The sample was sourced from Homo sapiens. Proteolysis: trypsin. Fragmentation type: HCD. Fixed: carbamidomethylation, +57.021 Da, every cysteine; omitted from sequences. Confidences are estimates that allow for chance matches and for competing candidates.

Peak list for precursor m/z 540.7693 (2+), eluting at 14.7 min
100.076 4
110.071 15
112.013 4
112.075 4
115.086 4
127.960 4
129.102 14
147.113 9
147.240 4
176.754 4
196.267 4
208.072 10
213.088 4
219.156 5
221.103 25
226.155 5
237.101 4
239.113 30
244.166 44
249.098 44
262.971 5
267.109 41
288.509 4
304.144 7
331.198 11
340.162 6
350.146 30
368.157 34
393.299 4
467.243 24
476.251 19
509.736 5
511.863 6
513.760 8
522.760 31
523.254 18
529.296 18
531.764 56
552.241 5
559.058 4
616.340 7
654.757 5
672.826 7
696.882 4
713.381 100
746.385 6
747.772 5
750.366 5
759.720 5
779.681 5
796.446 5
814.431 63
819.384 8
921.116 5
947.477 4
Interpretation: (+42.01)-SHTPSPTSPK [0.99]
PTMs: acetylation on the N-terminus; Explained intensity: 70%; Backbone bonds with an ion: 7 of 9; Species: Homo sapiens; Observed mass: 1079.524 Da; Stretches of unproven order: P4-S5, P6-T7
Annotation: 147.11 [y1 +K], 244.17 [y2 +P], 331.20 [y3 +S], 529.30 [y5 +PT], 713.38 [y7 +PS], 814.43 [y8 +T], 476.25 [y9^2 +H], 267.11 [b2 +(+42.01)-SH], 368.16 [b3 +T], 552.24 [b5 +PS], 129.10 [y1-18], 226.16 [y2-18], 467.24 [y9-18^2], 249.10 [b2-18], 350.15 [b3-18], 239.11 [a2], 340.16 [a3], 531.76 [precursor-18^2], 110.07 [H immonium]